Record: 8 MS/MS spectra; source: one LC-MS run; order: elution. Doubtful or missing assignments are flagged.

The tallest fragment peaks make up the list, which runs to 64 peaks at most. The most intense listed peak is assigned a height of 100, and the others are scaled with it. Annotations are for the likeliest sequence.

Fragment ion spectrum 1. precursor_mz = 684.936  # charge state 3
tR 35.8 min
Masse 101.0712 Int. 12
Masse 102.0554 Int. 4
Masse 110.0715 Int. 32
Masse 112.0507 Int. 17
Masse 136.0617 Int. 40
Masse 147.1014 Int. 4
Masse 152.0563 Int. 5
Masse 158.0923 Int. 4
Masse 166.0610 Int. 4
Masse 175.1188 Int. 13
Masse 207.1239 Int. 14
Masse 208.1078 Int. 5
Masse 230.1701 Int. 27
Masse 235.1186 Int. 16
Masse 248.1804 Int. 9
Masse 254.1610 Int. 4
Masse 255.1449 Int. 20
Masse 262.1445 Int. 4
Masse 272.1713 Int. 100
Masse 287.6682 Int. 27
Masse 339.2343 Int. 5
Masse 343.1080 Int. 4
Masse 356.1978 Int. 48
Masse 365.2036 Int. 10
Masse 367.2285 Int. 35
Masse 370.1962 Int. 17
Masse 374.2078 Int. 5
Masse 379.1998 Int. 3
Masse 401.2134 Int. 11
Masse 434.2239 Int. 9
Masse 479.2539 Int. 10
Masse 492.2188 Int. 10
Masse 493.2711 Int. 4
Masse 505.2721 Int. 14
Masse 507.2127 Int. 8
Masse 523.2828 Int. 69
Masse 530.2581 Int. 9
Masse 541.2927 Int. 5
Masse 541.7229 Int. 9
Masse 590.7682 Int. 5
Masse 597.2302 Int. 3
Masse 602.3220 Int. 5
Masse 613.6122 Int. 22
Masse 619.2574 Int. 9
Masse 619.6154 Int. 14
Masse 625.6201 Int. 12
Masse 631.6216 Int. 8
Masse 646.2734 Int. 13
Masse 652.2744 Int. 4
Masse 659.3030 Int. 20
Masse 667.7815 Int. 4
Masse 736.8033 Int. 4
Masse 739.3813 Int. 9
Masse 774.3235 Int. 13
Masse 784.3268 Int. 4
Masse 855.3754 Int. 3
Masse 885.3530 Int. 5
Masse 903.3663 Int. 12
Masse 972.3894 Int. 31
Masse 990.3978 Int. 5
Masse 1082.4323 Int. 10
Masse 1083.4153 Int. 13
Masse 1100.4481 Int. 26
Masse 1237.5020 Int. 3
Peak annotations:
* 175.12 = y1 +R
* 272.17 = y2 +P
* 401.21 = y3 +E
* 530.26 = y4 +E
* 659.30 = y5 +E
* 774.32 = y6 +D
* 903.37 = y7 +E
* 367.23 = b1 +[TMT6plex]-H
* 855.38 = b5
* 492.22 = b6++ +Q
* 158.09 = y1-NH3
* 254.16 = y2-H2O
* 255.14 = y2-NH3
* 885.35 = y7-H2O
* 972.39 = y8-H3PO4
* 1100.45 = y9-H3PO4
* 1237.50 = y10-H3PO4
* 619.26 = y10-H3PO4++
* 667.78 = y11-H3PO4++
* 523.28 = b3-H3PO4
* 262.14 = b3-H3PO4++
* 379.20 = b5-H3PO4++
* 339.23 = a1
* 652.27 = prec-H3PO4+++
* 207.12 = internal PH-CO
* 235.12 = internal PH
* 101.07 = Q immonium
* 102.06 = E immonium
* 110.07 = H immonium
* 230.17 = intact tag
Top candidate: [TMT6plex]-HSS[Phospho]PHQS[Phospho]EDEEEPR (prob. 85%) / [TMT6plex]-HS[Phospho]SPHQS[Phospho]EDEEEPR (prob. 10%)
Positional isomers that this scan does not fully resolve.

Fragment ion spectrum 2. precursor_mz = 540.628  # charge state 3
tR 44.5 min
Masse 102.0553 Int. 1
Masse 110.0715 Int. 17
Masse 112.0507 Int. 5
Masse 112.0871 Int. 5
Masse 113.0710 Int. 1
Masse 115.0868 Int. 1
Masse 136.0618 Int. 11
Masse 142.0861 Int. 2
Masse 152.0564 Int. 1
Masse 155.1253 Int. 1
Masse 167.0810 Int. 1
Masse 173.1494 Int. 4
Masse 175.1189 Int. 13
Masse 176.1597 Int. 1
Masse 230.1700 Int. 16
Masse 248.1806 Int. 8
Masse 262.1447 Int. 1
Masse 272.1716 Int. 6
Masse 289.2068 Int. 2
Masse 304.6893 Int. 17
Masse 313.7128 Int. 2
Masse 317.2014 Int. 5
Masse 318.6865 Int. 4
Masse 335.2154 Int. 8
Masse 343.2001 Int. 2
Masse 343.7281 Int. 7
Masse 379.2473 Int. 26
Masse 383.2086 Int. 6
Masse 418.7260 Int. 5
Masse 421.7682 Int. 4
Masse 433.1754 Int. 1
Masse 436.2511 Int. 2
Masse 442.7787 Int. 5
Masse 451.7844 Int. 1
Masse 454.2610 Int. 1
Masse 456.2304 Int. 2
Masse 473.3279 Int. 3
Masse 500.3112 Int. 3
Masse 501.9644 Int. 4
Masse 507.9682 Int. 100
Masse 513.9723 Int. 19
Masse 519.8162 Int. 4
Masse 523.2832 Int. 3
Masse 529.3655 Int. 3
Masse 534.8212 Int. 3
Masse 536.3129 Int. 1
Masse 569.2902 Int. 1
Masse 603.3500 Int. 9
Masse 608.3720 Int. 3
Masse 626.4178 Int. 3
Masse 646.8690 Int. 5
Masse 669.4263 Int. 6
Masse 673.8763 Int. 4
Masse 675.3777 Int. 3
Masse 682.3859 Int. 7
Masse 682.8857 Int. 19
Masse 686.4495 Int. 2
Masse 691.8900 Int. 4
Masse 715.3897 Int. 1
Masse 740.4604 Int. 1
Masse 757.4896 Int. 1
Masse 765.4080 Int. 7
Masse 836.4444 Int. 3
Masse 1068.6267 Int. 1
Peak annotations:
* 175.12 = y1 +R
* 686.45 = y4 +PGK[TMT6plex]
* 343.73 = y4++
* 757.49 = y5 +A
* 379.25 = y5++
* 500.31 = y7++ +LE
* 317.20 = b1 +[TMT6plex]-S
* 454.26 = b2 +H
* 669.43 = y4-NH3
* 335.22 = y4-NH3++
* 740.46 = y5-NH3
* 1068.63 = y8-H3PO4
* 534.82 = y8-H3PO4++
* 603.35 = y9-H3PO4++
* 436.25 = b2-H2O
* 523.28 = b3-H3PO4
* 262.14 = b3-H3PO4++
* 318.69 = b4-H3PO4++
* 765.41 = b5-H3PO4
* 383.21 = b5-H3PO4++
* 836.44 = b6-H3PO4
* 418.73 = b6-H3PO4++
* 289.21 = a1
* 507.97 = prec-H3PO4+++
* 102.06 = E immonium
* 110.07 = H immonium
* 112.09 = R-NH3 immonium
* 230.17 = intact tag
Top candidate: [TMT6plex]-SHS[Phospho]LEAPGK[TMT6plex]R (prob. 99%)

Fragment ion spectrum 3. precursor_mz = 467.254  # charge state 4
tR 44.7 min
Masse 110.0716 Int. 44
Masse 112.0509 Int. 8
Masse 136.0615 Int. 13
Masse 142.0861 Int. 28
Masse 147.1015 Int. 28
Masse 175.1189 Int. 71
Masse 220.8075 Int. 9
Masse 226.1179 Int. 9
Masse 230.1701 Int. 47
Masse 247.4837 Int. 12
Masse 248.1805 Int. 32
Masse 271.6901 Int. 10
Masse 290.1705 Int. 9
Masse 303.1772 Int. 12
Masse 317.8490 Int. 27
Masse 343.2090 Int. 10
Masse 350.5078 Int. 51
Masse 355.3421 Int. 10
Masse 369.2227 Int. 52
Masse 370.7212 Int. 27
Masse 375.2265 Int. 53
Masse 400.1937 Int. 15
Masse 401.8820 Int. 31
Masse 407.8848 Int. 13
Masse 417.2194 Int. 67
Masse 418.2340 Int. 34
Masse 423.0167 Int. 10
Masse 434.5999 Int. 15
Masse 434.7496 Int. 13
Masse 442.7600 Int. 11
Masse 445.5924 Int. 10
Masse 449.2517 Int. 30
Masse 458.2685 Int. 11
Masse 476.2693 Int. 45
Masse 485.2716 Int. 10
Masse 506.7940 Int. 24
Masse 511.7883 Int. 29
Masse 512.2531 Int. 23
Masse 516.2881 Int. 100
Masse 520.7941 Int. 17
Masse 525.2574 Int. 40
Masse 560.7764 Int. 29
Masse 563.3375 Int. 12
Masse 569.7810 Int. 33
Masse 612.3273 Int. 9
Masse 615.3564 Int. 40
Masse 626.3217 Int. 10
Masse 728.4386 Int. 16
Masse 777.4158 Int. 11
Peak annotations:
* 175.12 = y1 +R
* 303.18 = y2 +Q
* 417.22 = y3 +N
* 516.29 = y4 +V
* 615.36 = y5 +V
* 728.44 = y6 +L
* 271.69 = b2++ +[TMT6plex]-RR
* 569.78 = b7++
* 626.32 = b8++ +L
* 400.19 = y3-NH3
* 370.72 = b4-H3PO4++
* 434.75 = b5-H3PO4++
* 485.27 = b6-H3PO4++
* 525.26 = b6-H2O++
* 520.79 = b7-H3PO4++
* 560.78 = b7-H2O++
* 442.76 = prec-H3PO4++++
* 230.17 = intact tag
Top candidate: [TMT6plex]-RRES[Phospho]QTALVVNQR (prob. 99%)

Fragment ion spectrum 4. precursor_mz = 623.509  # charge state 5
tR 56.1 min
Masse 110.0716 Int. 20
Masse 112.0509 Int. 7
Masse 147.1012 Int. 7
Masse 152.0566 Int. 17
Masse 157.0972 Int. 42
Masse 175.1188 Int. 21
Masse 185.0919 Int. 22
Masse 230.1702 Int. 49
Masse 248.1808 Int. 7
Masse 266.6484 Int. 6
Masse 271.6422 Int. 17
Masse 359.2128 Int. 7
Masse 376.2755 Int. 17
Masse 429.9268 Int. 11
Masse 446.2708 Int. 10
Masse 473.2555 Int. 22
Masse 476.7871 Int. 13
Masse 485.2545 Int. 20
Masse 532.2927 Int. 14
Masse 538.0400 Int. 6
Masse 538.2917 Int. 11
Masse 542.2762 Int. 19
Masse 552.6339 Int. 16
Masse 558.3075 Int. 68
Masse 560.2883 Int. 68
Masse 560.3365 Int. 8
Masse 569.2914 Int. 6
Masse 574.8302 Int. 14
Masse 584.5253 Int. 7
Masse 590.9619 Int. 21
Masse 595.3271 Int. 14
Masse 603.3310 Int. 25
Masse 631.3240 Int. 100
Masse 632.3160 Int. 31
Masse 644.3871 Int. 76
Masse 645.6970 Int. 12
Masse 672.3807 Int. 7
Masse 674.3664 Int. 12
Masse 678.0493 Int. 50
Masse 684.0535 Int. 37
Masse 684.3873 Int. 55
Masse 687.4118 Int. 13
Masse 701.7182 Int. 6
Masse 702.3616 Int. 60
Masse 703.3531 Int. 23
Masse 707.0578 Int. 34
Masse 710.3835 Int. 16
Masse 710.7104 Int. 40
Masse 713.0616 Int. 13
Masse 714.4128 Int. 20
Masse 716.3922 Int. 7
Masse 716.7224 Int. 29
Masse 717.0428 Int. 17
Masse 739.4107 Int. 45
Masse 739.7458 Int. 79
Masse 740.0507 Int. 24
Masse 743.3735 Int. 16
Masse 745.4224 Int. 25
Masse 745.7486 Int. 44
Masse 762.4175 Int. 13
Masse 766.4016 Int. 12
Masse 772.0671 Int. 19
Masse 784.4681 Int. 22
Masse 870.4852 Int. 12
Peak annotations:
* 376.28 = y1 +K[TMT6plex]
* 762.42 = y4 +EEQ
* 560.34 = y5++ +K[TMT6plex]
* 644.39 = y7++ +PA
* 429.93 = y7+++
* 359.21 = b1 +[TMT6plex]-E
* 473.26 = b2 +N
* 560.29 = b3 +S
* 631.32 = b4 +A
* 702.36 = b5 +A
* 714.41 = y9-H3PO4++
* 870.49 = y12-H3PO4++
* 542.28 = b3-H2O
* 532.29 = a3
* 603.33 = a4
* 674.37 = a5
* 230.17 = intact tag
Top candidate: [TMT6plex]-ENSAAPS[Phospho]PGRPQSAS[Phospho]PAK[TMT6plex]EEQK[TMT6plex] (prob. 85%) / [TMT6plex]-ENSAAPS[Phospho]PGRPQS[Phospho]ASPAK[TMT6plex]EEQK[TMT6plex] (prob. 10%) / [TMT6plex]-ENSAAPSPGRPQS[Phospho]AS[Phospho]PAK[TMT6plex]EEQK[TMT6plex] (prob. 5%)
Positional isomers that this scan does not fully resolve.

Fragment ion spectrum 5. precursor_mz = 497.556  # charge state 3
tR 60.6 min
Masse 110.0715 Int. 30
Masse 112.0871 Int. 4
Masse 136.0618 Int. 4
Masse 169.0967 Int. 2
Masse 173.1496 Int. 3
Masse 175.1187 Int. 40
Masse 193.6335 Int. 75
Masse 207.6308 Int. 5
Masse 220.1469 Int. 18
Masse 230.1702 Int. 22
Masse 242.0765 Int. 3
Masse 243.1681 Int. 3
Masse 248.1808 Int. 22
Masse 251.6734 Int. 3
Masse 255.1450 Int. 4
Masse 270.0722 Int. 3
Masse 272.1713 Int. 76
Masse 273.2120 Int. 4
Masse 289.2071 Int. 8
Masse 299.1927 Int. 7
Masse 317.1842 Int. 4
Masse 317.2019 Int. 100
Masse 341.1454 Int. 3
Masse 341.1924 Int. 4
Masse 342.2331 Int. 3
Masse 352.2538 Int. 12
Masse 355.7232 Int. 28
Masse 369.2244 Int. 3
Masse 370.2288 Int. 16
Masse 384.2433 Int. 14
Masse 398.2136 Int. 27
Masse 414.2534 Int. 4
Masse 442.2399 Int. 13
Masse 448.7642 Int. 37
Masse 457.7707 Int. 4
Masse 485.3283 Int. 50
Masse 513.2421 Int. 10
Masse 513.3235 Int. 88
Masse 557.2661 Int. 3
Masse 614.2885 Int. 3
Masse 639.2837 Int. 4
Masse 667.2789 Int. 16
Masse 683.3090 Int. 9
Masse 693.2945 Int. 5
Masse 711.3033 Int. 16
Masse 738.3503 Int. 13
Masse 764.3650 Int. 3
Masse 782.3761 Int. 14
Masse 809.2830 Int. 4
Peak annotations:
* 175.12 = y1 +R
* 272.17 = y2 +P
* 317.20 = b1 +[TMT6plex]-S
* 414.25 = b2 +P
* 513.32 = b3 +V
* 255.15 = y2-NH3
* 341.19 = y3-H3PO4
* 442.24 = y4-H3PO4
* 557.27 = y5-H3PO4
* 614.29 = y6-H3PO4
* 289.21 = a1
* 485.33 = a3
* 112.09 = R-NH3 immonium
* 230.17 = intact tag
Top candidate: [TMT6plex]-SPVVS[Phospho]GDTS[Phospho]PR (prob. 95%)

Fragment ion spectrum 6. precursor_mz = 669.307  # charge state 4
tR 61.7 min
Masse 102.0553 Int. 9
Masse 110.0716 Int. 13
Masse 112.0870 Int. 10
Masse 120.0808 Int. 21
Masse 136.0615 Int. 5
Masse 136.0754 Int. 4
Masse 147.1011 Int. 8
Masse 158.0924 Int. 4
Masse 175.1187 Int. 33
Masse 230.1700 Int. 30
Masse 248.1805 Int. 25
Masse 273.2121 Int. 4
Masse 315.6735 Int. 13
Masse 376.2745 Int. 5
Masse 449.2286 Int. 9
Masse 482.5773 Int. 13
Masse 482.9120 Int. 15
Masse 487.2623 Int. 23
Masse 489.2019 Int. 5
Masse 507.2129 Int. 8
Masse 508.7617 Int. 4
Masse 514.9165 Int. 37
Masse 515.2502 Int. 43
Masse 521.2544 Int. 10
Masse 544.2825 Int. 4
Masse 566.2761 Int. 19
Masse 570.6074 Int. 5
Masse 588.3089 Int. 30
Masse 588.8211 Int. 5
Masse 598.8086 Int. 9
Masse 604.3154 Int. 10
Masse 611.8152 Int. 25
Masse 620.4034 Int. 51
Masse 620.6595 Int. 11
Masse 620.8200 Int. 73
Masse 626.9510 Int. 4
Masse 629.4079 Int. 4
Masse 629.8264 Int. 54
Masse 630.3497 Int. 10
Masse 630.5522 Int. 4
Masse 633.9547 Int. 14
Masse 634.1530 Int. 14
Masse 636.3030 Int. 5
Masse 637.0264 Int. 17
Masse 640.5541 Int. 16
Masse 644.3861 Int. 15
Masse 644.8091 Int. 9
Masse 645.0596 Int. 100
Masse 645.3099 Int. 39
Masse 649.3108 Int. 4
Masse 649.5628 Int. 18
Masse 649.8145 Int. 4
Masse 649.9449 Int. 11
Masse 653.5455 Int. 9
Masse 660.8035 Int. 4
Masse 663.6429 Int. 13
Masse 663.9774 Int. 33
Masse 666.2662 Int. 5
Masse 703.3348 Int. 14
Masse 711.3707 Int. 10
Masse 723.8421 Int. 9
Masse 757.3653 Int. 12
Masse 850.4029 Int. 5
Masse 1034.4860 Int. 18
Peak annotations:
* 175.12 = y1 +R
* 487.26 = y4 +PSQ
* 588.31 = y5 +T
* 703.33 = y6 +D
* 850.40 = y7 +F
* 1034.49 = y9 +PS
* 315.67 = b3++ +[TMT6plex]-ERD
* 508.76 = b7++
* 566.28 = b8++ +D
* 158.09 = y1-NH3
* 757.37 = b5-NH3
* 644.81 = prec-H3PO4++++
* 102.06 = E immonium
* 112.09 = R-NH3 immonium
* 120.08 = F immonium
* 230.17 = intact tag
Top candidate: [TMT6plex]-ERDSGLEDGRES[Phospho]PSFDTPSQR (prob. 85%) / something unlisted (prob. 15%)

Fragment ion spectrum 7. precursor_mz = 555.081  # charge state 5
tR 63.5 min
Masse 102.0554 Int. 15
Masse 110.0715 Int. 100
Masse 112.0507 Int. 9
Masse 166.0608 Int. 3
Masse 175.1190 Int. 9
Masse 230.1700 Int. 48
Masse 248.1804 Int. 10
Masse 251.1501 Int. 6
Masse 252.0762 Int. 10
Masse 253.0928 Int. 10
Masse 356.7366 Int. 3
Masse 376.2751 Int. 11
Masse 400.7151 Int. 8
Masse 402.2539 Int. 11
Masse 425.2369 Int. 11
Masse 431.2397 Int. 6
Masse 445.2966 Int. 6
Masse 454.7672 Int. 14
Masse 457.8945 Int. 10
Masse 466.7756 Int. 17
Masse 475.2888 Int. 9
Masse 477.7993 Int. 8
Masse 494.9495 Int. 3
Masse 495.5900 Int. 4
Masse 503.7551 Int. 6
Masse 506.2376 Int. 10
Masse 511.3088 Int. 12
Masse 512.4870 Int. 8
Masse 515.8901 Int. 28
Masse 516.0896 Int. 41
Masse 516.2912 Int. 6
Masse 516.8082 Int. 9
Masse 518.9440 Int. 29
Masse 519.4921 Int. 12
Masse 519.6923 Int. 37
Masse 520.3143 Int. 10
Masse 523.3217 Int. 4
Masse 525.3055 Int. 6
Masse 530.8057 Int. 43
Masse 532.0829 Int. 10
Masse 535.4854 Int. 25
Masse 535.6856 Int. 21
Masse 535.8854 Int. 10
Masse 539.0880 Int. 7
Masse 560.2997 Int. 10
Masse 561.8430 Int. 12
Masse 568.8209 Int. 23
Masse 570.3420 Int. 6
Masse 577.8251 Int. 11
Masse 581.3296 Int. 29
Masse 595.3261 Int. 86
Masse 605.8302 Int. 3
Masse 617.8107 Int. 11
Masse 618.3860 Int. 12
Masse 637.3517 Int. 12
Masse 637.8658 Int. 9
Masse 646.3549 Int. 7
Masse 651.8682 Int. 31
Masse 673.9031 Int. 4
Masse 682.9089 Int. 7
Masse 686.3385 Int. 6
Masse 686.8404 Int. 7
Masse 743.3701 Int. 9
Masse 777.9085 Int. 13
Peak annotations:
* 376.28 = y1 +K[TMT6plex]
* 400.72 = y4++ +TRS[Phospho]
* 402.25 = b3++ +[TMT6plex]-SK[TMT6plex]E
* 466.78 = b4++ +E
* 530.81 = b5++ +Q
* 595.33 = b6++ +E
* 651.87 = b7++ +L
* 777.91 = b9++ +HD
* 518.94 = b9+++
* 445.30 = y2-H3PO4
* 503.76 = y6-H3PO4++
* 560.30 = y7-H3PO4++
* 617.81 = y8-H3PO4++
* 686.34 = y9-H3PO4++
* 535.49 = prec-H3PO4^5
* 251.15 = internal LH
* 253.09 = internal HD
* 102.06 = E immonium
* 110.07 = H immonium
* 230.17 = intact tag
* 535.69 = prec-H3PO4^5 isotope
* 535.89 = prec-H3PO4^5 2nd isotope
* 686.84 = y9-H3PO4++ isotope
Top candidate: [TMT6plex]-SK[TMT6plex]EEQELHDIHS[Phospho]TRS[Phospho]K[TMT6plex] (prob. 75%) / [TMT6plex]-SK[TMT6plex]EEQELHDIHS[Phospho]T[Phospho]RSK[TMT6plex] (prob. 10%) / [TMT6plex]-SK[TMT6plex]EEQELHDIHST[Phospho]RS[Phospho]K[TMT6plex] (prob. 10%)
Positional isomers that this scan does not fully resolve.

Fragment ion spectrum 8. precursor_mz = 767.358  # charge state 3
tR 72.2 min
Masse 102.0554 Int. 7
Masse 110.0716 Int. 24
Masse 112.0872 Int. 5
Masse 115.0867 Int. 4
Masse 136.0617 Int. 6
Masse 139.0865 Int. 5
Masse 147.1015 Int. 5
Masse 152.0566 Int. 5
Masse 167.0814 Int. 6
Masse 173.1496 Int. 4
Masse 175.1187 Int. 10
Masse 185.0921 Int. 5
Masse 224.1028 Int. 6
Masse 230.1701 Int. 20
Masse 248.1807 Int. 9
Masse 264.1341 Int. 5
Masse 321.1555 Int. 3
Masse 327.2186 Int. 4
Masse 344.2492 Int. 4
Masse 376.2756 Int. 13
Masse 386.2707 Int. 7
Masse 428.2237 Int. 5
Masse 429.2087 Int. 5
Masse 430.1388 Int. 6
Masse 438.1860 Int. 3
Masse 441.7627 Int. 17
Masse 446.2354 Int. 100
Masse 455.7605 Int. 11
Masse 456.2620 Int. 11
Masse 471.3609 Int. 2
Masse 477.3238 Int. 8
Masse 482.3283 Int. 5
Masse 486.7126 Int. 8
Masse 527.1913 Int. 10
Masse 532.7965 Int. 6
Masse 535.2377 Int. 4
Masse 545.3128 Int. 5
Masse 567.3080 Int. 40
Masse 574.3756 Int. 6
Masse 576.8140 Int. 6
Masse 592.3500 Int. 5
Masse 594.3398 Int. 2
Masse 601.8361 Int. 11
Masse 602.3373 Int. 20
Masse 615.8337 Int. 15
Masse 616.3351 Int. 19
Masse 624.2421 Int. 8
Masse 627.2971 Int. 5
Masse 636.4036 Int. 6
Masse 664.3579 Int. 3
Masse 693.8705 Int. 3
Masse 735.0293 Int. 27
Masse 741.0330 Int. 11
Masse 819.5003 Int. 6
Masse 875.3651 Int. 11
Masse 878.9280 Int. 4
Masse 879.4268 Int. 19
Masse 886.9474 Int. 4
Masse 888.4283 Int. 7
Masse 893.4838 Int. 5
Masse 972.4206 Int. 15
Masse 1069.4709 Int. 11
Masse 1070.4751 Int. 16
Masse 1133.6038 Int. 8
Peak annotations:
* 175.12 = y1 +R
* 446.24 = y4 +PSS
* 875.37 = y8
* 438.19 = y8++
* 972.42 = y9 +P
* 486.71 = y9++
* 1069.47 = y10 +P
* 535.24 = y10++
* 386.27 = b1 +[TMT6plex]-R
* 327.22 = b4++ +LPG
* 455.76 = b6++ +PC[Carbamidomethyl]
* 532.80 = b8++ +PG
* 428.22 = y4-H2O
* 429.21 = y4-NH3
* 482.33 = b2-NH3
* 636.40 = b4-NH3
* 893.48 = b6-NH3
* 1133.60 = b9-H3PO4
* 567.31 = b9-H3PO4++
* 615.83 = b10-H3PO4++
* 664.36 = b11-H3PO4++
* 878.93 = b15-H3PO4++
* 471.36 = a2
* 167.08 = internal PS-H2O
* 185.09 = internal PS
* 430.14 = internal PC[Carbamidomethyl]GD
* 527.19 = internal PPC[Carbamidomethyl]GD
* 624.24 = internal PPPC[Carbamidomethyl]GD
* 112.09 = R-NH3 immonium
* 230.17 = intact tag
* 456.26 = b6++ isotope
* 616.34 = b10-H3PO4++ isotope
Top candidate: [TMT6plex]-RLPGPC[Carbamidomethyl]PGS[Phospho]PPPC[Carbamidomethyl]GDPSSR (prob. 99%)

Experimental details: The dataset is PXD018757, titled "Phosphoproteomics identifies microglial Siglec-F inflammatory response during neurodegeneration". Organism: Mus musculus. Experimental condition: method: TMT labelled, phosphopeptide enrichment, LC-MS/MS. Protease for the digest: trypsin. MS/MS fragmentation: HCD.